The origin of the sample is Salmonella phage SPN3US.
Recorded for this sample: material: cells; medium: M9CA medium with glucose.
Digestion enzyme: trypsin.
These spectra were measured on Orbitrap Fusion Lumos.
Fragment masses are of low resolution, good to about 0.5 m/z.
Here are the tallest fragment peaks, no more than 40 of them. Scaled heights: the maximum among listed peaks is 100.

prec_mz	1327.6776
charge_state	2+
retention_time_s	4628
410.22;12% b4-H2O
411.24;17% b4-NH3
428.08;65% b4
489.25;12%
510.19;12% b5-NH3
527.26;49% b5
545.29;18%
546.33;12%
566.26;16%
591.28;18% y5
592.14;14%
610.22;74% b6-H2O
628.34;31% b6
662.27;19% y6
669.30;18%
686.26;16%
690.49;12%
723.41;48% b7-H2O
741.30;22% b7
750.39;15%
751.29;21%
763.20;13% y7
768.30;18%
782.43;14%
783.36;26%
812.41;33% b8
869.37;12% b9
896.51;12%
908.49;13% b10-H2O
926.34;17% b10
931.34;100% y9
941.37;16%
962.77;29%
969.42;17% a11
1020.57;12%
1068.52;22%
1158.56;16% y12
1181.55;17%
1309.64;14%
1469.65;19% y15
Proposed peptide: [Delta:H(2)C(2)]-TNGEVTLAGGATSPLTGGLPATATEDVK
How sure: tentative
Alternatives: n/a
Neutral mass: 2653.341 Da